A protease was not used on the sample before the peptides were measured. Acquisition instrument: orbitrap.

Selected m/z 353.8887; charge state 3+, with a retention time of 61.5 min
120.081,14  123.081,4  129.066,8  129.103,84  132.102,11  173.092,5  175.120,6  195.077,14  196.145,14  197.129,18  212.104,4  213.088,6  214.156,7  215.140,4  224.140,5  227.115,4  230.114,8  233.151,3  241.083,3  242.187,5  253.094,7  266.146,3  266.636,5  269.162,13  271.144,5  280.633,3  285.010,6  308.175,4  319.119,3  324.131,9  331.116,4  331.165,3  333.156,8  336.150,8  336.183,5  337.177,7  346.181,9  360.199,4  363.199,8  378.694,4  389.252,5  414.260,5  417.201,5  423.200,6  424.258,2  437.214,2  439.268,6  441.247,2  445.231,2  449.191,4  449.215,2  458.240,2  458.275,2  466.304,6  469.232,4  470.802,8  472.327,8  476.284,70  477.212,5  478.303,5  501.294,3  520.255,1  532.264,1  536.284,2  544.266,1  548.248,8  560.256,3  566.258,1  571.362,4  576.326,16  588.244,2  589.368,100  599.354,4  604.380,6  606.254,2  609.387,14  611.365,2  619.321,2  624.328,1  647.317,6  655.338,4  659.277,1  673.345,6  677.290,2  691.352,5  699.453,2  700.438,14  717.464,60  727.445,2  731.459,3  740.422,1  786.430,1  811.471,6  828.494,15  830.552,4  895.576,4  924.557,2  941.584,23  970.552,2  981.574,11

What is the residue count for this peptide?
9 residues.

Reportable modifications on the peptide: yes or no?
Modifications to report: none.

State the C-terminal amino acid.
L/I, leucine or isoleucine.

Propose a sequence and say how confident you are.
TQLKLSRTI
Confidence in the match: 99%

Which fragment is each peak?
132.102	y1
212.104	b2-H2O
213.088	b2-NH3
215.140	y2-H2O
230.114	b2
233.151	y2
389.252	y3
414.260	b7++
458.275	y4-H2O
470.802	y8-H2O++
476.284	y4
571.362	y5-H2O
589.368	y5
699.453	y6-H2O
700.438	y6-NH3
717.464	y6
830.552	y7
941.584	y8-NH3